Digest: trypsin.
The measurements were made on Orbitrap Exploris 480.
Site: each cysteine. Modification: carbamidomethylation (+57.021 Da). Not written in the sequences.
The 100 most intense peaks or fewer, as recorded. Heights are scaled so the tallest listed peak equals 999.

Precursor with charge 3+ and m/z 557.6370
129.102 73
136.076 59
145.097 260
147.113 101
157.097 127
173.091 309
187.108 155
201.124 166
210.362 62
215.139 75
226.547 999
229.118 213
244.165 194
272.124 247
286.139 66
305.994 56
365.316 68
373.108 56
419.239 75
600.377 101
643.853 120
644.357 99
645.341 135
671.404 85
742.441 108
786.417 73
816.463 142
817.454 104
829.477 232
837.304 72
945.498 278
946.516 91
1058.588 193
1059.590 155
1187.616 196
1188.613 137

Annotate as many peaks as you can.
y1 (147.11) | y5 (600.38) | y7 (816.46) | y8 (945.50) | y9 (1058.59) | y10 (1187.62) | y11^2 (643.85) | y14^2 (786.42) | b2 (157.10) | b3 (272.12) | a2 (129.10) | GDI internal (286.14) | y11^2 M+1 (644.36) | y9 M+1 (1059.59) | y10 M+1 (1188.61)

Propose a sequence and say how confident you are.
  VGDIVEIEESRPLSK (99%)

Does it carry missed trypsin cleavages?
Zero.

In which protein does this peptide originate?
Small ribosomal subunit protein uS17 (rpsQ, A0A7V4KE70, Fervidobacterium pennivorans), residues 53 to 67 (other genes whose proteins hold it: 1).

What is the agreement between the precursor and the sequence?
From the calculated m/z, 557.6368, an error of +0.3 ppm follows.